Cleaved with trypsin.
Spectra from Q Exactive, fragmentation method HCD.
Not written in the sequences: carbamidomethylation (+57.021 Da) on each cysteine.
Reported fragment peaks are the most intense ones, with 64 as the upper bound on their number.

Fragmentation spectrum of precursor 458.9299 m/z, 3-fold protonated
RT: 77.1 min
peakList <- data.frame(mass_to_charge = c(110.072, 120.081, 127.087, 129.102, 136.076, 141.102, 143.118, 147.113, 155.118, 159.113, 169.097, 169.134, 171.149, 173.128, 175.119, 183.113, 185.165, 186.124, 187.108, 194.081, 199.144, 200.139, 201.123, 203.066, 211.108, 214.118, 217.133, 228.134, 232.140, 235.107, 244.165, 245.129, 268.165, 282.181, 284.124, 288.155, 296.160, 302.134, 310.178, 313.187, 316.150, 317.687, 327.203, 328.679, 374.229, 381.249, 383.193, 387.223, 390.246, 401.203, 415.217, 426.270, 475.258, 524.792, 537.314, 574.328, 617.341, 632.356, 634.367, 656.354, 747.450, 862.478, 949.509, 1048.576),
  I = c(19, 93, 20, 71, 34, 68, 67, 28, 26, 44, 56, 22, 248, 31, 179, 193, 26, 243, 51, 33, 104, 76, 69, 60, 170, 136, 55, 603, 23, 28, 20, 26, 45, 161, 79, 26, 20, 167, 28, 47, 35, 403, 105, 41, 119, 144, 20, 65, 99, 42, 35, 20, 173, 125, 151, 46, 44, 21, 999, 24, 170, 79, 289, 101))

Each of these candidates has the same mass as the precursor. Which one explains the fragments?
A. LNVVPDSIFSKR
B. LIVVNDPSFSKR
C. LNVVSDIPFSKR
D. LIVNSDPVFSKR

Choice C (LNVVSDIPFSKR). Compare the matched b and y ions: 11 for A, 3 for B, 16 for C and 3 for D.

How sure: confident
Interpreted peaks: 634.367: y5; 228.134: b2; 317.687: y5²⁺; 949.509: y8; 171.149: int VV-CO; 186.124: int NV-CO; 175.119: y1; 475.258: y8²⁺; 211.108: b2-NH3; 747.450: y6; 302.134: int VSD; 537.314: y4; 214.118: int NV; 524.792: y9²⁺; 374.229: y6²⁺; 327.203: b3; 199.144: int VV; 1048.576: y9; 390.246: y3; 120.081: imm. F; 284.124: int VSD-H2O; 862.478: y7; 200.139: a2; 203.066: int SD; 169.097: int VS-H2O; 217.133: int PF-CO; 187.108: int VS; 313.187: int NVV; 574.328: y10²⁺; 159.113: int VS-CO; 617.341: y5-NH3; 401.203: int VVSD; 415.217: int VSDI; 316.150: int SDI; 310.178: b3-NH3; 235.107: int FS; 245.129: int PF; 426.270: b4